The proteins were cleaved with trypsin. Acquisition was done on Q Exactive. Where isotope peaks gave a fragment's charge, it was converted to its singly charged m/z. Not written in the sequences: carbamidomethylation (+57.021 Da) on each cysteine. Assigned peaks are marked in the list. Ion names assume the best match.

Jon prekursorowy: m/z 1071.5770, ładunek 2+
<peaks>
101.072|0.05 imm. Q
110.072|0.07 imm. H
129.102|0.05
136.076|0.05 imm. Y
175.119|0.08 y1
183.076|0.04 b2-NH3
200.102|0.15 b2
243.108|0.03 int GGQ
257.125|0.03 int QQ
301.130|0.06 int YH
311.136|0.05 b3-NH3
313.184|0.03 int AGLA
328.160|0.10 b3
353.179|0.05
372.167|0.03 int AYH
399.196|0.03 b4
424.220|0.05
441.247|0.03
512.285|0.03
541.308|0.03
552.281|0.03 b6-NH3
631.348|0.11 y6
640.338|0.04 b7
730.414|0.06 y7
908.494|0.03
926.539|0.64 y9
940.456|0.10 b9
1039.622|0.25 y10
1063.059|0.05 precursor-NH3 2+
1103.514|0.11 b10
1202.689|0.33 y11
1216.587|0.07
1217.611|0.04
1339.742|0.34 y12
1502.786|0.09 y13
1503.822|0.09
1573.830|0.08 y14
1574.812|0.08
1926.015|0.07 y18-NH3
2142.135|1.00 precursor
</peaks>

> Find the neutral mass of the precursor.
2141.139 Da, the result of (m/z minus 1.00728) times 2.

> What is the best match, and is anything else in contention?
AQQAGLAYHYLPVVGGQLTR (prob. 99%)

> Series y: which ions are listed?
y1, y6, y7, y9, y10, y11, y12, y13 and y14.